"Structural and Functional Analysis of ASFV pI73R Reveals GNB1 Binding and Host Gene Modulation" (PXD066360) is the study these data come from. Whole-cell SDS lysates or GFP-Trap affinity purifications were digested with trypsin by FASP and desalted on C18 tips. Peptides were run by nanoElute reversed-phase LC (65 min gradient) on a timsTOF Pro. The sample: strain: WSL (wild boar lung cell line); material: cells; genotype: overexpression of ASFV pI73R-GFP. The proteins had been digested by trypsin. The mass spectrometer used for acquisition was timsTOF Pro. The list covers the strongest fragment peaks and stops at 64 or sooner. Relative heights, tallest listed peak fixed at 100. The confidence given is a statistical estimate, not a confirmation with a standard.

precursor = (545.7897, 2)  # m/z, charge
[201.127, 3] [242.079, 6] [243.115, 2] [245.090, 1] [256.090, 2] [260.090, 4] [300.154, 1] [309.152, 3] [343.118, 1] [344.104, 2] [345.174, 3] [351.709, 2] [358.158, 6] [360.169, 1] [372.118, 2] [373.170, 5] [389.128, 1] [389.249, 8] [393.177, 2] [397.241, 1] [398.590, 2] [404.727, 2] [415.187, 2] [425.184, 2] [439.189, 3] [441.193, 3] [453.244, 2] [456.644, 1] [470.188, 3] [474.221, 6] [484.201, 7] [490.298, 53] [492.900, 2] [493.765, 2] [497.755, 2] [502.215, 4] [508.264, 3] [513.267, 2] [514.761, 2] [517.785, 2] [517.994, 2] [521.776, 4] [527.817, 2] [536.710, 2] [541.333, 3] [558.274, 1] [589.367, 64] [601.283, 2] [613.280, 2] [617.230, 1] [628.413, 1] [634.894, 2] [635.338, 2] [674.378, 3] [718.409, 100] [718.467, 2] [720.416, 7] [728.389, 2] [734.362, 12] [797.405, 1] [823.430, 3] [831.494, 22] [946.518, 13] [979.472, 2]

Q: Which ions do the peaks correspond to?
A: 389.249 is y3; 490.298 is y4; 589.367 is y5; 718.409 is y6; 831.494 is y7; 946.518 is y8; 260.090 is b3; 373.170 is b4; 502.215 is b5; 601.283 is b6; 242.079 is b3-H2O; 484.201 is b5-H2O; 797.405 is b8-H2O; 345.174 is a4; 474.221 is a5; 358.158 is DLE internal

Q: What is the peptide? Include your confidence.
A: GSDLEVTLTR
Probability: 0.99

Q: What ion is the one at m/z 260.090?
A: Peak m/z 260.090 -> b3: the first 3 residues (GSD), charge 1+.

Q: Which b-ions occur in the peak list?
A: b3, b4, b5 and b6.

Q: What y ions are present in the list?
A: y3, y4, y5, y6, y7 and y8.